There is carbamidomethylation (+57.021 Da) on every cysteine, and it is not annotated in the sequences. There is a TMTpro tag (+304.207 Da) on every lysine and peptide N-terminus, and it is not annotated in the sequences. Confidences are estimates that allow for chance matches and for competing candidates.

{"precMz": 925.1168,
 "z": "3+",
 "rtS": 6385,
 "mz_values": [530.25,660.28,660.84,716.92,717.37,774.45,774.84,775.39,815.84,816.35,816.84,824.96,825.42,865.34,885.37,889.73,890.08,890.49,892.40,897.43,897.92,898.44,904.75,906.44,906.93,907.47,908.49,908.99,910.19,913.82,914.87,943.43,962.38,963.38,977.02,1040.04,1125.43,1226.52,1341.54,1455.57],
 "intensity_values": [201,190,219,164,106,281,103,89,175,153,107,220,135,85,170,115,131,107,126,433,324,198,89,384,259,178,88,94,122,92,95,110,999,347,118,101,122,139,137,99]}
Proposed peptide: DNFHGLAIFLDTYPN[+0.9840]DETTER
How sure: more likely than not
Assigned peaks: y7 (865.34), y8 +P (962.38), y9 +Y (1125.43), y10 +T (1226.52), y11 +D (1341.54), b7 2+ (530.25), b9 2+ +IF (660.28), b10 2+ +L (716.92), b11 2+ +D (774.45), b12 2+ +T (824.96), b13 2+ +Y (906.44), b13-H2O 2+ (897.43), y8 isotope (963.38)

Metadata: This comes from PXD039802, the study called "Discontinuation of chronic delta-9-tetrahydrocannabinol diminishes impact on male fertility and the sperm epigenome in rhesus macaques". This one is from Macaca mulatta. Experimental condition: run type: fraction series; material: seminal fluid; mixed conditions: pre-THC, moderate THC, heavy THC and post-discontinuation samples plus pooled reference. Digest: trypsin. What were the spectra measured on? Orbitrap Fusion. Fragment masses are of low resolution, good to about 0.5 m/z.